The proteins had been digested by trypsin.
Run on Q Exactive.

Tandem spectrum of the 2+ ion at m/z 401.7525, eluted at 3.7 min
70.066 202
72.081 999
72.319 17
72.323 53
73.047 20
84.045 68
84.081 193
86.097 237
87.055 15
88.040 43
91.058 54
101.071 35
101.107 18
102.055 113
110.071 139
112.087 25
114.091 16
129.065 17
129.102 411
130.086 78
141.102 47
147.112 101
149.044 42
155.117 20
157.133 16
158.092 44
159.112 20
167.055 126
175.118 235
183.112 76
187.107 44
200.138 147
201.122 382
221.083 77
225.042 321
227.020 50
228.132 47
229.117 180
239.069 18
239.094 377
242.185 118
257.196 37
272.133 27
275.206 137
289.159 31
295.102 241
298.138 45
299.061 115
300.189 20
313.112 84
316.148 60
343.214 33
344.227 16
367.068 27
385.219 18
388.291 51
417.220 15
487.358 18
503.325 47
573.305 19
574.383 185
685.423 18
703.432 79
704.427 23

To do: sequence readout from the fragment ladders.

The precursor ion at m/z 401.7525 carries charge 2+, so its neutral mass is 801.490 Da.

y series | from C-terminus | start H2O + H+ (19.018):
y1 147.112: +128.094 = K
y2 275.206: +128.094 = K
y3 388.291: +113.085 = L/I
y4 487.358: +99.067 = V
y6 703.432: +216.074 = possibly D + T, or E + S
Gap from the last y ion to MH+: 99.07 = V

b series (read from the N-terminus; start 1.007, a proton):
b2 229.117: +228.110 = possibly D + L/I, or E + V, or M + P
b3 316.148: +87.031 = S

Joining the ladders at b 229.117 and y 703.432: 129.04 = E

The matching peptide is VESVIKK; 801.496 Da is its calculated mass. These steps cannot tell L from I.

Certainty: almost certain, 99%
Peak identities:
ion	m/z
V immonium	72.081
E-18 immonium	84.045
K-17 immonium	84.081
L/I immonium	86.097
K immonium	101.107
E immonium	102.055
y1-18	129.102
y1-17	130.086
y1	147.112
a2	201.122
b2	229.117
y2-18	257.196
y2	275.206
b3-18	298.138
internal SVI	300.189
b3	316.148
y6-18^2+	343.214
y3	388.291
y4	487.358
y6-18	685.423
y6	703.432